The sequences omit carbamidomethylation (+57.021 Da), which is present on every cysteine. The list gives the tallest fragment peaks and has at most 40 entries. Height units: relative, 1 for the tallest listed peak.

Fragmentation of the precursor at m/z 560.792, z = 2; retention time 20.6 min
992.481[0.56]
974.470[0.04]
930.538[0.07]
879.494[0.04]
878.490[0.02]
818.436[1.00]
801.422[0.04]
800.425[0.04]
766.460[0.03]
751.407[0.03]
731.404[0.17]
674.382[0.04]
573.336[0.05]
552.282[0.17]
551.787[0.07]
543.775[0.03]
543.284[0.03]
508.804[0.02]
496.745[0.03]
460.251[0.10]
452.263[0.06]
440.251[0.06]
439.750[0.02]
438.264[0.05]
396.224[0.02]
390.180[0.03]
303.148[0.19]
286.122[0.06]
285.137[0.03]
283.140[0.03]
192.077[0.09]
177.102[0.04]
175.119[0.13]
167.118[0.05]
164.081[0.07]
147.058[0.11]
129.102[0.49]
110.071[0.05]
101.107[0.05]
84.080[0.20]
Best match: no reliable match
Neutral mass: 1119.569 Da

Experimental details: Taxonomy: Prevotella intermedia ATCC 25611 = DSM 20706. The sample: strain: ATCC 25611. Cleaved with trypsin. Spectra from Orbitrap Fusion Lumos.